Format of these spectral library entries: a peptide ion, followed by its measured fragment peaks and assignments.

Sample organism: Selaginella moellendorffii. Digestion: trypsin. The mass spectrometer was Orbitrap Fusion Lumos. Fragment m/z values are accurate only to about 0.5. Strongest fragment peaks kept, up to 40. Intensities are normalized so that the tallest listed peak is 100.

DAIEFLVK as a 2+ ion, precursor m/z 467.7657
159.0 ... 7
187.1 ... 13 = b2+
249.3 ... 5
254.2 ... 5
272.2 ... 7
300.4 ... 13 = b3+
346.1 ... 6
374.9 ... 19 = y6++
388.6 ... 10
429.3 ... 5 = b4+
432.5 ... 4
433.3 ... 6
445.6 ... 8
448.0 ... 5
449.3 ... 11
450.2 ... 21
451.4 ... 5
452.5 ... 9
455.5 ... 6
456.2 ... 6
458.4 ... 23
459.3 ... 15
460.4 ... 7
461.3 ... 11
506.5 ... 13 = y4+
537.5 ... 5
564.6 ... 7
580.1 ... 5
592.3 ... 13
623.0 ... 6
635.5 ... 100 = y5+
636.5 ... 25 = y5+ 13C
652.3 ... 5
689.7 ... 6 = b6+
690.6 ... 10
732.6 ... 11
748.7 ... 100 = y6+
749.6 ... 27 = y6+ 13C
788.6 ... 17 = b7+
789.6 ... 6 = b7+ 13C
Assignment confidence: near certain, 98%

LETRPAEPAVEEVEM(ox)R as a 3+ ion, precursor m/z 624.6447
451.3 ... 30 = y3+
454.6 ... 23 = y7++
461.9 ... 14
483.6 ... 36 = b9++
533.0 ... 100 = b10++
538.5 ... 66 = y9++
550.4 ... 38 = y4+
597.6 ... 66 = b5+ or b11++
602.5 ... 14
603.5 ... 21
606.6 ... 19
607.6 ... 31
609.5 ... 29
611.4 ... 13
612.5 ... 15
613.1 ... 43
614.0 ... 26
615.3 ... 41
616.2 ... 67
617.1 ... 16
662.0 ... 60 = b12++
662.9 ... 20
679.6 ... 37 = y5+
680.4 ... 13 = y5+ 13C
711.6 ... 58 = b13++
776.2 ... 20 = b14++
797.5 ... 41 = b7+
798.5 ... 20 = b7+ 13C
808.6 ... 73 = y6+
809.6 ... 28 = y6+ 13C
815.8 ... 38 = y14++
849.9 ... 17 = b15++
850.8 ... 18
851.6 ... 32
884.8 ... 14
964.8 ... 14
965.7 ... 28 = b9+
966.7 ... 14 = b9+ 13C
973.8 ... 34
1064.9 ... 14 = b10+
Assignment confidence: near certain, 99%